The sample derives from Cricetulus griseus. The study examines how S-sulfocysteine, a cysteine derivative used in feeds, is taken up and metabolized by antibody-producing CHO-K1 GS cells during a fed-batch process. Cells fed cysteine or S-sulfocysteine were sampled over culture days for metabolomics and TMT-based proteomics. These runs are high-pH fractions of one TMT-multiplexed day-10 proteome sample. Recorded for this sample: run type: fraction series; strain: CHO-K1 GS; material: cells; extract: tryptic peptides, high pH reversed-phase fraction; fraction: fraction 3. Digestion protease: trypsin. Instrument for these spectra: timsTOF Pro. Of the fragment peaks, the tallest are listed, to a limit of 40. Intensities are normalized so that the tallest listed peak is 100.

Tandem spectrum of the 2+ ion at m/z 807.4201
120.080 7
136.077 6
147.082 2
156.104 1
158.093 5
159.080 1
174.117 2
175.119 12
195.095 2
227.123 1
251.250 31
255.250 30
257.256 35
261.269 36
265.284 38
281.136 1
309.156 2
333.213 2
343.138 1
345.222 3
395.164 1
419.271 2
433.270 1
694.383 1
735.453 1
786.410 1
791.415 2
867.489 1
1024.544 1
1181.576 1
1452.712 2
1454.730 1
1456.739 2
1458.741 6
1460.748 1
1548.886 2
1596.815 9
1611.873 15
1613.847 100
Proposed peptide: (+304.21)-QNFEIGNNFAR
Posterior probability: 0.90
Also possible: none
PTMs: a TMTpro tag on the N-terminus | Elemental formula: C65[13C]7H109N19[15N]2O21 | Calculated mass: 1612.8282 Da | Mass error: -1.6 ppm | Bond coverage: 4 of 10 | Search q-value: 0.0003 | Organism: Cricetulus griseus | Order taken from the database: N2-F3, I5-A10
Assignments: 120.08 Imm-F | 158.09 y1-NH3 | 175.12 y1 | 433.27 b1 | 694.38 b3 | 791.42 y7 | 1181.58 y10